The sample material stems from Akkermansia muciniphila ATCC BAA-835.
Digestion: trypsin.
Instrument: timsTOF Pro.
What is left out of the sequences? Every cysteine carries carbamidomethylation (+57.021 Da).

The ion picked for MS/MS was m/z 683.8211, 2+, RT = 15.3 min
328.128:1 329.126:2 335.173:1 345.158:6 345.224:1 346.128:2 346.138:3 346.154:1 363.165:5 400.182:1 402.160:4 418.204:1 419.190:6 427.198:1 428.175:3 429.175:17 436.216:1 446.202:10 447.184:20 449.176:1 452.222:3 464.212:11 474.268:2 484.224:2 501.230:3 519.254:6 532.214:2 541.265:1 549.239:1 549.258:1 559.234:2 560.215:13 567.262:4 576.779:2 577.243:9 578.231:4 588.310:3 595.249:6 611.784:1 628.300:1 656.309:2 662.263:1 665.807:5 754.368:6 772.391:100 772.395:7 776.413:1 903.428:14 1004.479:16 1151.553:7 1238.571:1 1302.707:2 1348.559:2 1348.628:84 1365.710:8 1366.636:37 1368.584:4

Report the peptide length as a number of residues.
A total of 12 residues.

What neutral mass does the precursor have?
The expression (m/z − 1.00728) × 2 evaluates to 1365.628 Da.

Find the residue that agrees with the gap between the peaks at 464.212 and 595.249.
That is a gap of 131.037, so it matches methionine (M) (residue mass 131.040).

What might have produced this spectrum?
QSFTMPSNELGR (confidence 0.99)

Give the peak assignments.
1366.636 precursor | 447.184 b4-17 | 1004.479 y9 | 903.428 y8 | 464.212 b4 | 446.202 b4-18 | 577.243 b5-18 | 1151.553 y10 | 772.395 y7 | 595.249 b5 | 345.158 b3-18 | 363.165 b3 | 578.231 b5-17 | 567.262 a5 | 452.222 y8^2 | 428.175 internal-PSNE | 346.138 b3-17 | 588.310 y5 | 474.268 y4 | 345.224 y3 | 436.216 a4 | 1238.571 y11 | 541.265 internal-PSNEL | 335.173 a3